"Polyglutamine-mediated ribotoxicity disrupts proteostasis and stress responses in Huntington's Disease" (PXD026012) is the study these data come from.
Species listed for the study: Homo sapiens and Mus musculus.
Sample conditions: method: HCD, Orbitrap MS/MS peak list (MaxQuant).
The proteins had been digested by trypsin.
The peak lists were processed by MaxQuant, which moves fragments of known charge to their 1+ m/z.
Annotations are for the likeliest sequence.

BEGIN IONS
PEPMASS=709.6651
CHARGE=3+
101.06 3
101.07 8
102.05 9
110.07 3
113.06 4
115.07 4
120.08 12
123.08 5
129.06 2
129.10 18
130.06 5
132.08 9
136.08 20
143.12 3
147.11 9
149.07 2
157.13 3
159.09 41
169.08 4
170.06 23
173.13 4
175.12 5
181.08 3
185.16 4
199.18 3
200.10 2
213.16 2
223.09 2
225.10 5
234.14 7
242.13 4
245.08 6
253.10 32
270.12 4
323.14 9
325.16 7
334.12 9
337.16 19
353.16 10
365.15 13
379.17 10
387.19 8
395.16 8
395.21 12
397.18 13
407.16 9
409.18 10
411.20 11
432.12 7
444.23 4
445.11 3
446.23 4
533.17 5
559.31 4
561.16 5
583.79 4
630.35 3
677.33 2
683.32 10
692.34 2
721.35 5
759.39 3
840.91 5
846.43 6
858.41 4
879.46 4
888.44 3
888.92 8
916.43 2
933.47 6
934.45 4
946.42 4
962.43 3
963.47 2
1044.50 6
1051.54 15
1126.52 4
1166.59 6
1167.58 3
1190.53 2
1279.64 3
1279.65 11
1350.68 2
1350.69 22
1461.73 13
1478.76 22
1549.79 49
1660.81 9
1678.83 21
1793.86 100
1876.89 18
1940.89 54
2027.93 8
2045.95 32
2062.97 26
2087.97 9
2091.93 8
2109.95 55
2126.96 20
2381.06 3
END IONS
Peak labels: 147.11 -> y1 +K, 234.14 -> y2 +S, 879.46 -> y7, 1051.54 -> y9 +TA, 1166.59 -> y10 +D, 583.79 -> y10++, 1279.65 -> y11 +L, 1350.69 -> y12 +A, 1478.76 -> y13 +Q, 1549.79 -> y14 +A, 1678.83 -> y15 +E, 1793.86 -> y16 +D, 1940.89 -> y17 +M(ox), 334.12 -> b2 +WM(ox), 129.10 -> y1-H2O, 933.47 -> y8-NH3, 1461.73 -> y13-NH3, 1660.81 -> y15-H2O, 888.44 -> y16-H2O++, 888.92 -> y16-NH3++, 1876.89 -> y17-CH4SO, 962.43 -> y17-NH3++, 270.12 -> b2-CH4SO, 2126.96 -> precursor, 200.10 -> int. AQ, 245.08 -> int. DE, 101.07 -> imm. Q, 102.05 -> imm. E, 120.08 -> imm. F, 159.09 -> imm. W
Candidates:
#1 WM(ox)DEAQALDTADRFINSK: 99%
Modified residues: oxidation on M2
Formula: C91H139N25O32S
Monoisotopic mass: 2125.9739 Da
Mass error: -0.2 ppm
Matched intensity: 49%